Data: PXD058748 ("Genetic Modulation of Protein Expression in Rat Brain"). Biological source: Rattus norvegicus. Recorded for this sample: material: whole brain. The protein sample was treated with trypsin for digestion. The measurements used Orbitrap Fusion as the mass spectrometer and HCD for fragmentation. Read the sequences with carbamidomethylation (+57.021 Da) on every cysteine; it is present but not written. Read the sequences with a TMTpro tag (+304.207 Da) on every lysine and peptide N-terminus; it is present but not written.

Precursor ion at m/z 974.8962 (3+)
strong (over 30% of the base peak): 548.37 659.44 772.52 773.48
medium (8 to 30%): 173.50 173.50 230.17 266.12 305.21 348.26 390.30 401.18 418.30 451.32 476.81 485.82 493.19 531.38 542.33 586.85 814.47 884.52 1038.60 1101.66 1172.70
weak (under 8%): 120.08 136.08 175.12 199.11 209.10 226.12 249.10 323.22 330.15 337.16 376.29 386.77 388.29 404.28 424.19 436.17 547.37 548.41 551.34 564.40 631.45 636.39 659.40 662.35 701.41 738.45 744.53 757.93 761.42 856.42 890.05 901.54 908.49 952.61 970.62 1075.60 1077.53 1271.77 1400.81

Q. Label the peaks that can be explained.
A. y_1 at 451.32 | y_2 at 548.37 | y_4 at 773.48 | y_5 at 901.54 | y_6 at 1038.60 | b_1 at 418.30 | b_2 at 531.38 | b_3 at 659.44 | b_4 at 772.52 | b_6 at 970.62 | b_7 at 1101.66 | b_8 at 1172.70 | b_9 at 1271.77 | b_10 at 1400.81 | b_17^2 at 1075.60 | y_3-17 at 659.40 | y_5-17 at 884.52 | b_6-18 at 952.61 | a_1 at 390.30 | a_3 at 631.45 | a_4 at 744.53 | int PT at 199.11 | int AH at 209.10 | int QP at 226.12 | int HQ at 266.12 | int PTM at 330.15 | int AHQ at 337.16 | int PTMA at 401.18 | int SAHQ at 424.19 | tag ion at 305.21

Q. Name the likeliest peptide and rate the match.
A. LLQLPTMAVENIVSAHQPQPK [99%]

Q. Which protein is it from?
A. Ubiquitin-associated protein 2 (Ubap2, A0A0G2JYI7), residues 499 to 519.

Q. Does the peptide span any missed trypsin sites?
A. No.

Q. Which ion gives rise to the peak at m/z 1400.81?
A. Identity of m/z 1400.81: b_10 - the first 10 residues (LLQLPTMAVE), charge 1+.